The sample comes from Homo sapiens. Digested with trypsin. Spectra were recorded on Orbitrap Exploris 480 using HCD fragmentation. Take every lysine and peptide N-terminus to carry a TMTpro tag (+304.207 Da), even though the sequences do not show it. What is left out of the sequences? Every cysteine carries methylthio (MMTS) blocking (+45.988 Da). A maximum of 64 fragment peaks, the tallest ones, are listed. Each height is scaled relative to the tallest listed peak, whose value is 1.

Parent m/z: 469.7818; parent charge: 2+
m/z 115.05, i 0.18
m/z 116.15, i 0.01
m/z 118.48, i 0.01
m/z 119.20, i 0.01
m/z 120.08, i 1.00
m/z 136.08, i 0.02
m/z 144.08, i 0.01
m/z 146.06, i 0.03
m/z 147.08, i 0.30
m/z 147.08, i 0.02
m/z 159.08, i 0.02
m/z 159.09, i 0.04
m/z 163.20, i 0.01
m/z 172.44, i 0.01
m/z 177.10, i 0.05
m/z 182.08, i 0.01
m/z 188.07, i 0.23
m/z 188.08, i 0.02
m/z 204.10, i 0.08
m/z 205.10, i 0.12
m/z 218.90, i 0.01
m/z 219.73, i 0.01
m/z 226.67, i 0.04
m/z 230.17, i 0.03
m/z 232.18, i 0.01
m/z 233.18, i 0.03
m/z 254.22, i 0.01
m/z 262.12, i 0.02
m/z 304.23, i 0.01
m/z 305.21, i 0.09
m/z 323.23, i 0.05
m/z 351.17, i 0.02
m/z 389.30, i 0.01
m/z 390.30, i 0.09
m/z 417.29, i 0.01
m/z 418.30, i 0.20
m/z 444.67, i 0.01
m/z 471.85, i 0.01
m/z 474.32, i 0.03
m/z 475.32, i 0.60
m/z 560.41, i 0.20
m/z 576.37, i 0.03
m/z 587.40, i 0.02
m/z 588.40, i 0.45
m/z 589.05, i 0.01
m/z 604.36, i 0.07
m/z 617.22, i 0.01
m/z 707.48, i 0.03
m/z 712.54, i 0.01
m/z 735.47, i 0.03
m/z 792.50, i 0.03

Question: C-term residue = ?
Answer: Alanine (A)

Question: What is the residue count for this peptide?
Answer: It has 7 residues.

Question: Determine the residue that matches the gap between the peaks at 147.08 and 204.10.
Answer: Delta = 57.02; match: glycine (G) (residue mass 57.02).

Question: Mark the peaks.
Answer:
  147.08 y2
  204.10 y3
  351.17 y4
  418.30 b1
  475.32 b2
  588.40 b3
  735.47 b4
  792.50 b5
  390.30 a1
  560.41 a3
  707.48 a4
  115.05 GG internal
  177.10 FG-CO internal
  205.10 FG internal
  262.12 FGG internal
  120.08 F immonium
  305.21 cleaved tag

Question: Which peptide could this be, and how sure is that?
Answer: IGLFGGA [0.90]

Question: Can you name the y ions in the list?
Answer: y2, y3 and y4.